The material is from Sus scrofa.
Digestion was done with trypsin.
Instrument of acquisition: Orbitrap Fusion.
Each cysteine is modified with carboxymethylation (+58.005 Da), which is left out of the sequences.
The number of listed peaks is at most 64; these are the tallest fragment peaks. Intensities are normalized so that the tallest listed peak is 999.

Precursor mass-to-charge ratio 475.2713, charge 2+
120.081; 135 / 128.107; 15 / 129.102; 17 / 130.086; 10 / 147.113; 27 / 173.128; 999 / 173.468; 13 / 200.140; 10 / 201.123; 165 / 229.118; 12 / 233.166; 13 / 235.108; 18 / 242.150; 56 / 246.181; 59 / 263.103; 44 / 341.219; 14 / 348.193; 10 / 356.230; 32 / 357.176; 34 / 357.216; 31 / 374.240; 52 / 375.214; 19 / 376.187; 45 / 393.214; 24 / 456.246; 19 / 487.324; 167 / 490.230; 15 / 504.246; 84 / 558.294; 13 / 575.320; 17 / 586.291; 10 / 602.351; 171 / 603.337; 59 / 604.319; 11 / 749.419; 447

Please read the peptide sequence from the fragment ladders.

The neutral mass is 948.528 Da for the 2+ precursor at m/z 475.2713.

y series from the C-terminal end, starting value H2O + H+ (19.018):
y1 147.113: +128.095 = K
y2 246.181: +99.068 = V
y3 374.240: +128.059 = Q
y4 487.324: +113.084 = L/I
y5 602.351: +115.027 = D
y6 749.419: +147.068 = F
Between the last y ion and the whole peptide (MH+): 200.12 = a gap that could be L/I + S, or T + V

Take a proton (1.007) as the start and read the b series from the N-terminus:
b2 201.123: +200.116 = a gap that could be L/I + S, or T + V
b3 348.193: +147.070 = F

Sequence with mass gaps: [gap 200.116]FDLQVK. I and L are not distinguished.

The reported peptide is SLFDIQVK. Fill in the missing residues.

200.116 = SL (calculated 200.116)
Calculated mass 948.528 Da; observed 948.528 Da.

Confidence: firm, 99%
Interpreted peaks: 173.128: a2; 749.419: y6; 602.351: y5; 487.324: y4; 201.123: b2; 120.081: imm F; 504.246: FDIQ internal; 246.181: y2; 242.150: IQ internal; 374.240: y3; 376.187: LFD internal; 263.103: FD internal; 357.176: DIQ internal; 356.230: y3-18; 357.216: y3-17; 147.113: y1; 456.246: DIQV internal; 375.214: y6(2+); 235.108: FD-28 internal; 129.102: y1-18; 341.219: IQV internal; 558.294: b5-18; 229.118: DI internal; 348.193: b3; 130.086: y1-17